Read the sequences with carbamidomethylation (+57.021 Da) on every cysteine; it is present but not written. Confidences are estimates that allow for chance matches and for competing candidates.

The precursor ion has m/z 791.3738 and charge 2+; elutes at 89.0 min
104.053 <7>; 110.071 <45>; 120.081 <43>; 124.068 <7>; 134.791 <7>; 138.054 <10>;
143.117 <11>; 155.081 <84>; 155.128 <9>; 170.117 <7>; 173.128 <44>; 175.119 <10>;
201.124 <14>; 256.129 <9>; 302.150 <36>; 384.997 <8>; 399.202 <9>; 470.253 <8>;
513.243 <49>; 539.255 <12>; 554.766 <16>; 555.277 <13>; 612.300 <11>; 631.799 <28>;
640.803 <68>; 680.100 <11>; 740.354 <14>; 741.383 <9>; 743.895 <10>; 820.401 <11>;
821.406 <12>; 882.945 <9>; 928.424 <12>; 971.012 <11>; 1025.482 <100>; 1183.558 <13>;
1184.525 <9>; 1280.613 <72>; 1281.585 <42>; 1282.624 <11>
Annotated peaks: [(1025.482, "y(10)"), (155.081, "b(2)"), (1280.613, "y(13)"), (640.803, "y(13)++"), (513.243, "y(10)++"), (120.081, "imm. F"), (302.150, "b(3)"), (631.799, "y(13)-H2O++"), (554.766, "y(11)-H2O++"), (740.354, "y(7)"), (555.277, "y(5)"), (1183.558, "y(12)"), (928.424, "y(9)"), (539.255, "b(6)-H2O"), (612.300, "y(6)"), (175.119, "y(1)"), (256.129, "int. PGT"), (399.202, "b(4)"), (104.053, "imm. M")]
Top candidate: PGFPGTPGMQGPPGER
Match probability: 99%
Elemental formula: C69H104N20O21S
Calculated mass: 1580.7406 Da
Precursor error: -4.7 ppm
Intensity explained: 67%
Cleavages seen: 9 of 15
Species: Homo sapiens
Neutral mass: 1580.733 Da
Stretches of unproven order: P1-G2, G5-T6, G8-M9, P12-E15

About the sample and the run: Taxon: Homo sapiens. Recorded for this sample: material: cultured cells; method: SILAC triplex (light, medium, heavy), Q Exactive HCD DDA; mixed cell types: embryonic stem cells, embryonic stem cell-derived MSC, bone marrow-derived MSC; extract: nuclear protein fraction; fraction: 7. The enzyme used for digestion was trypsin. The spectra were recorded with HCD fragmentation.